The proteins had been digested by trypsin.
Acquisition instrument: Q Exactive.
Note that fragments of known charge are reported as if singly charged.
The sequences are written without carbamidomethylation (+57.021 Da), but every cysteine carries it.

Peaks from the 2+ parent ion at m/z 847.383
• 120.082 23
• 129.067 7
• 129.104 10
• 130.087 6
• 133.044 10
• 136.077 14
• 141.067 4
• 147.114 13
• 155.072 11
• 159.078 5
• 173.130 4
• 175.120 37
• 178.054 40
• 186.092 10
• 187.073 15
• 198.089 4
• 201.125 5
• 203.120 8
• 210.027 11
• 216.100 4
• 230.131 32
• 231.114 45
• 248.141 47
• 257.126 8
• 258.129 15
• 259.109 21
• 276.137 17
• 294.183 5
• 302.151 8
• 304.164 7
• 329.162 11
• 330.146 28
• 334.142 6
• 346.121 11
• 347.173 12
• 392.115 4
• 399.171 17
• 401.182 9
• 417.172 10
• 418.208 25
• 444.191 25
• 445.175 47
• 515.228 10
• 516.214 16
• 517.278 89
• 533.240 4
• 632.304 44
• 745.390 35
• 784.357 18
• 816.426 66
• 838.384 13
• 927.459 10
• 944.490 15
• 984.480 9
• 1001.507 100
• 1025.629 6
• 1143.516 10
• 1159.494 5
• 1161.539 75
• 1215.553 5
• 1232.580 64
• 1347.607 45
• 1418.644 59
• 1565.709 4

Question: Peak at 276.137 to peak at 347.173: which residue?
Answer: Gap of 71.036 observed, consistent with residue mass 71.037 for alanine (A).

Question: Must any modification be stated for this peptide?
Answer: Modifications to report: none.

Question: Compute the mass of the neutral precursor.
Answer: With 1.00728 as the proton mass, (m/z − 1.00728) × 2 = 1692.751 Da.

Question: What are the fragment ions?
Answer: 120.082 (immonium F), 133.044 (immonium C(cam)), 159.078 (internal-AD-CO), 175.120 (y1), 187.073 (internal-AD), 248.141 (a2), 257.126 (internal-GQA), 258.129 (b2-H2O), 259.109 (b2-NH3), 276.137 (b2), 304.164 (y2), 329.162 (b3-H2O), 330.146 (b3-NH3), 334.142 (internal-FAD), 346.121 (internal-CGQ), 347.173 (b3), 401.182 (y3-NH3), 418.208 (y3), 444.191 (b4-H2O), 445.175 (b4-NH3), 515.228 (b5-H2O), 516.214 (b5-NH3), 517.278 (y4), 533.240 (b5), 632.304 (y5), 745.390 (y6), 816.426 (y7), 838.384 (p-H2O²⁺), 927.459 (y8-NH3), 944.490 (y8), 984.480 (y9-NH3), 1001.507 (y9), 1159.494 (b11-H2O), 1161.539 (y10), 1215.553 (y11-NH3), 1232.580 (y11), 1347.607 (y12), 1418.644 (y13), 1565.709 (y14)

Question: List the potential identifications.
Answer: QFADACGQALDVNER 99%